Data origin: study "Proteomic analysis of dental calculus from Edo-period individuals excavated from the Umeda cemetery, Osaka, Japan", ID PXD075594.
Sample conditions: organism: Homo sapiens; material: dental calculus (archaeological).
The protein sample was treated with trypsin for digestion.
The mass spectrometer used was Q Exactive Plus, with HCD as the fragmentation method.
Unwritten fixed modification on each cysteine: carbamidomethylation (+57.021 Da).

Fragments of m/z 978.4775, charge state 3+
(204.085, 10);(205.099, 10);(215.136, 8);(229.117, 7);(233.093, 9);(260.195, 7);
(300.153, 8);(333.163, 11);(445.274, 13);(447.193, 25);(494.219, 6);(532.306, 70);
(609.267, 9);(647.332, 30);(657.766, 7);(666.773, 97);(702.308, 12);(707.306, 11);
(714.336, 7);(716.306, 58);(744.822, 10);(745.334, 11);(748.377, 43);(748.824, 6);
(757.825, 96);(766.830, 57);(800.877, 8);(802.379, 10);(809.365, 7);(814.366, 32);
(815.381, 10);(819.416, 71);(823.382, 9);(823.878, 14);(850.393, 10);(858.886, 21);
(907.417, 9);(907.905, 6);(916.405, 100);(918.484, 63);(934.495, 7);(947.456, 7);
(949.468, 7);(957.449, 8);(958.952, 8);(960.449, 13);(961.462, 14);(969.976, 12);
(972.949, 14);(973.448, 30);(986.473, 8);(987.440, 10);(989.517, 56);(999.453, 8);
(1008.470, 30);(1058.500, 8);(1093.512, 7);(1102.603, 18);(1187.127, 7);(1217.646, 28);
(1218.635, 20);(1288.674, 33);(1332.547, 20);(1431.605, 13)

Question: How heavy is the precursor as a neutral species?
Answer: Computed: 2932.411 Da. Method: (m/z − 1.00728) × 3.

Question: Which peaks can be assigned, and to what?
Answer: 260.20 -> y2 +IK; 445.27 -> y4 +GQ; 532.31 -> y5 +S; 647.33 -> y6 +N(deam); 748.38 -> y7 +T; 819.42 -> y8 +A; 918.48 -> y9 +V; 989.52 -> y10 +A; 1102.60 -> y11 +L; 1217.65 -> y12 +D; 1288.67 -> y13 +A; 233.09 -> b2 +TM; 714.34 -> b6; 987.44 -> b9 +SGE; 494.22 -> b9 2+; 609.27 -> b11 2+ +TE; 1332.55 -> b12 +D; 666.77 -> b12 2+; 1431.61 -> b13 +V; 716.31 -> b13 2+; 766.83 -> b14 2+ +T; 823.38 -> b15 2+ +I; 858.89 -> b16 2+ +A; 916.41 -> b17 2+ +D; 972.95 -> b18 2+ +L; 1008.47 -> b19 2+ +A; 1093.51 -> b21 2+ +VA; 802.38 -> y8-NH3; 1058.50 -> y21-NH3 2+; 657.77 -> b12-H2O 2+; 707.31 -> b13-H2O 2+; 757.83 -> b14-H2O 2+; 814.37 -> b15-H2O 2+; 850.39 -> b16-NH3 2+; 907.91 -> b17-NH3 2+; 999.45 -> b19-H2O 2+; 205.10 -> a2; 215.14 -> int TI; 229.12 -> int DL; 300.15 -> int IAD; 823.88 -> b15 2+ 13C; 973.45 -> b18 2+ 13C

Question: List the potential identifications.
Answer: TMTSHRSGETEDVTIADLAVATN(deam)SGQIK - confident, 99%

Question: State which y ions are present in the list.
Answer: y2, y4, y5, y6, y7, y8, y9, y10, y11, y12 and y13.

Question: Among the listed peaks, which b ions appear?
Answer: b2, b6, b9, b11, b12, b13, b14, b15, b16, b17, b18, b19 and b21.